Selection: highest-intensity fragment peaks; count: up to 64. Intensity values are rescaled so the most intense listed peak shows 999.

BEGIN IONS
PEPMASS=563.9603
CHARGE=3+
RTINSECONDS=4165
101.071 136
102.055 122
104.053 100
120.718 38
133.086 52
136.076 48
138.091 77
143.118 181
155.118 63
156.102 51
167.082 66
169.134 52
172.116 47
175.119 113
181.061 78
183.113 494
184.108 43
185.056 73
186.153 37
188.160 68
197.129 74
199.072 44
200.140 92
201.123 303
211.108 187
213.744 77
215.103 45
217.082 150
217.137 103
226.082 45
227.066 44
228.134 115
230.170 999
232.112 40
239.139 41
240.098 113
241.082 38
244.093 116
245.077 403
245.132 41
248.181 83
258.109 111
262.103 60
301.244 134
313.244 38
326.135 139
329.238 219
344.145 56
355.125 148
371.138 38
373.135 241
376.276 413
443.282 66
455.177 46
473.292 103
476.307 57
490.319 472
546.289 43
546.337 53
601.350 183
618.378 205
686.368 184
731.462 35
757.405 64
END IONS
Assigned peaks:
101.071 immonium Q
102.055 a1
104.053 immonium M
201.123 a2
211.108 b2-18
230.170 intact tag
326.135 b3-18
344.145 b3
355.125 internal DEQ-18
373.135 internal DEQ
376.276 y1
455.177 b4-18
473.292 y2-17
490.319 y2
601.350 y3-17
618.378 y3
731.462 y4
Assignment: EVDEQMLNIQNK(tmt)
Match confidence: 90%
Other candidates: none in contention
Chemical formula: C68[13C]4H121N18[15N]O25S
Calculated mass: 1688.8606 Da
Precursor error: -0.9 ppm
Intensity explained: 47%
Bond coverage: 5 of 11
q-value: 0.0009

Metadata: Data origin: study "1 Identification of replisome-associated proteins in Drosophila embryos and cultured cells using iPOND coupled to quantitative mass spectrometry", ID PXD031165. This one is from Drosophila melanogaster. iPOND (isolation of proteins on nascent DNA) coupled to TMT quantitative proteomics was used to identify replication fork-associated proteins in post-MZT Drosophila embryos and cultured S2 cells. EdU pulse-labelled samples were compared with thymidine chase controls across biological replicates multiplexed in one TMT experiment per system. Sample conditions: material: whole embryos; time: 3-5 h after egg laying (post-MZT); extract: iPOND streptavidin pull-down of EdU-labelled nascent chromatin; multiplexed conditions: EdU pulse and thymidine chase replicates. The protease used was trypsin. Fragmentation technique: HCD.